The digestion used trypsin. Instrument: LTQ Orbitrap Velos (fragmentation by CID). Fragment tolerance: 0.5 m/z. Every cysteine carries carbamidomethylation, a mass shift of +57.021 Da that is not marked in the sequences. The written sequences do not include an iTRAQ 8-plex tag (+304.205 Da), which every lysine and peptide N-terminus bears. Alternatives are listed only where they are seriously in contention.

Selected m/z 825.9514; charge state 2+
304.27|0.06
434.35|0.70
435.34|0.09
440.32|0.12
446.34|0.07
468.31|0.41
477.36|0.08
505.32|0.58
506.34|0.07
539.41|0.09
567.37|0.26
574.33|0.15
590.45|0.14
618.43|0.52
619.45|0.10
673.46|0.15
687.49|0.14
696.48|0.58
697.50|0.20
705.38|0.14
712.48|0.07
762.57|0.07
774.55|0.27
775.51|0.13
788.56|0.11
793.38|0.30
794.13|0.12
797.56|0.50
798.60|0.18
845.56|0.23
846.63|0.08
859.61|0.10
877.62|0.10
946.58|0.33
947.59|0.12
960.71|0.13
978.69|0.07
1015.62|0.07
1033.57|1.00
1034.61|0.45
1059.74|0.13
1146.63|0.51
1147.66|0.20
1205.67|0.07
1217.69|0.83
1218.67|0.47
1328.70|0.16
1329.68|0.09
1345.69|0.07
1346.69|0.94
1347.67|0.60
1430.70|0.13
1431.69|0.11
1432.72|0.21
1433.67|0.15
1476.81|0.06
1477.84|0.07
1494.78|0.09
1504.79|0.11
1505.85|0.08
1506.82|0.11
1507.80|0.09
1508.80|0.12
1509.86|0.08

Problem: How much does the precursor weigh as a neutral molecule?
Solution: From (m/z − 1.00728) × 2 we get 1649.888 Da.

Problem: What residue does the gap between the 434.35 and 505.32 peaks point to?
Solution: Gap 70.97: alanine (A), residue mass 71.04.

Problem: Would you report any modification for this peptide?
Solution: Modifications to report: none.

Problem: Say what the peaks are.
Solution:
- y10, 1033.57
- y12, 1217.69
- b1, 434.35
- b2, 505.32
- b3, 618.43
- y11, 1146.63
- y12 M+1, 1218.67
- y10 M+1, 1034.61
- y9, 946.58
- y7, 774.55
- y8, 845.56
- y11 M+1, 1147.66
- y6, 673.46
- y5, 574.33
- b4-H2O, 687.49
- a3, 590.45
- b4, 705.38
- b8-H2O, 1059.74
- y7 M+1, 775.51
- y9 M+1, 947.59
- b5-H2O, 788.56
- b6, 877.62
- b6-H2O, 859.61
- b3 M+1, 619.45
- b1 M+1, 435.34
- y8 M+1, 846.63
- a2, 477.36
- b7, 978.69
- b12 M+1, 1477.84
- b2 M+1, 506.34
- b9, 1205.67
- y10-H2O, 1015.62
- y4, 446.34
- y2, 304.27
- b12, 1476.81

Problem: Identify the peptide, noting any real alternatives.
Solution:
* EALSTATVQAAER, probability 0.99

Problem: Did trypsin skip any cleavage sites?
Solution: It has none.

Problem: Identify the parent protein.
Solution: Vacuolar protein sorting 13 homolog C (Vps13c, A0A8I5ZMR7, Rattus norvegicus), residues 1701 to 1713.